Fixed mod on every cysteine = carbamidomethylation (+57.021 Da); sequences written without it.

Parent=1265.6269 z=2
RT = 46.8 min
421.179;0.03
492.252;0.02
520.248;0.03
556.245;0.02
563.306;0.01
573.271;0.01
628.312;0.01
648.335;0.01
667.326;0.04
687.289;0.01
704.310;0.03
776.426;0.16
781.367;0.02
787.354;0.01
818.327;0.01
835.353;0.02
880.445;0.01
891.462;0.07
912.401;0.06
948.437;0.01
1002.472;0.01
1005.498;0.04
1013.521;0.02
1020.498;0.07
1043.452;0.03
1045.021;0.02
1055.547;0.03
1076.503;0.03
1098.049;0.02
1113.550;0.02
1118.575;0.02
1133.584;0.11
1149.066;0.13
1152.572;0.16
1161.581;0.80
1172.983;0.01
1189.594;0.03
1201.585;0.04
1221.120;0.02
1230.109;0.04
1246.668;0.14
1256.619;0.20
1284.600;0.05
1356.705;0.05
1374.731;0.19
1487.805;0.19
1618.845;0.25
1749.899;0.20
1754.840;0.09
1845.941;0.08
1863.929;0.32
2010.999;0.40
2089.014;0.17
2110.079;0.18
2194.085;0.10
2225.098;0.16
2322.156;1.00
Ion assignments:
421.18,b4
520.25,b5
563.31,y5
573.27,PDVFN internal
667.33,b6
704.31,PDVFNM internal
776.43,y7
781.37,b7
891.46,y8
912.40,b8
1002.47,y9-H2O
1020.50,y9
1043.45,b9
1055.55,y18++
1133.58,y10
1149.07,b20++
1152.57,y20-H2O++
1161.58,y20++
1221.12,y21-H2O++
1230.11,y21++
1246.67,y11
1256.62,precursor-H2O++
1284.60,b11
1356.71,y12-H2O
1374.73,y12
1487.81,y13
1618.85,y14
1749.90,y15
1754.84,b15
1845.94,y16-H2O
1863.93,y16
2011.00,y17
2110.08,y18
2225.10,y19
2322.16,y20
Putative IDs:
- AHPDVFNMMLQILEDGRLTDSK (confidence 99%)
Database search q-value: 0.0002
Order not shown by the fragments: G16-R17, L18-D20, S21-K22

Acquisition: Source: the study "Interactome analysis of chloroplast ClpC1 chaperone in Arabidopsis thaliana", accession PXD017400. The sample under study is from Arabidopsis thaliana. Sample conditions: material: rosette leaf, StrepTactin affinity eluate. Proteolytic enzyme: trypsin. Analysis was carried out on Q Exactive.